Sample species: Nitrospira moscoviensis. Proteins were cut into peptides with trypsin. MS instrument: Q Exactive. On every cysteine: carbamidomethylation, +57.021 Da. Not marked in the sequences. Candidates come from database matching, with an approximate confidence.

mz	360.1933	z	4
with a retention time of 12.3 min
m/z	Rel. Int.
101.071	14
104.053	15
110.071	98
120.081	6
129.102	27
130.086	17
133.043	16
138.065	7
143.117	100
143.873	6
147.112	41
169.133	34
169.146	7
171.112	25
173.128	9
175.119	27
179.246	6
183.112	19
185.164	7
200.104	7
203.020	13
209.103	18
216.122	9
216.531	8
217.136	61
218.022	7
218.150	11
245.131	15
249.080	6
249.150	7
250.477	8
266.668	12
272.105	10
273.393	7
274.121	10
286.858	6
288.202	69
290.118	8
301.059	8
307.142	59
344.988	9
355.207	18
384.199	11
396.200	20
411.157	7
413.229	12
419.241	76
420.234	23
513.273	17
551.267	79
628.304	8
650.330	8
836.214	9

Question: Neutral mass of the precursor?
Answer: The calculation (m/z − 1.00728) × 4 returns 1436.744 Da.

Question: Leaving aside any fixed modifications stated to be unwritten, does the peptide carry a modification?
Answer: None to report.

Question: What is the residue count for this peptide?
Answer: Residues: 13.

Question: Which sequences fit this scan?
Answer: KFHVAQVDSAHAK
Confidence in the match: 0.99

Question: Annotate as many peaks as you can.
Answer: 147.112 y1; 218.150 y2; 355.207 y3; 513.273 y5; 628.304 y6; 413.229 b3; 129.102 y1-H2O; 130.086 y1-NH3; 396.200 b3-NH3; 384.199 internal FHV; 101.071 Q immonium; 110.071 H immonium; 120.081 F immonium

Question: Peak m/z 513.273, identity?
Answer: It is y5 at m/z 513.273: the last 5 residues (SAHAK), charge 1+.

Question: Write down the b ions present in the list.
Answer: b3.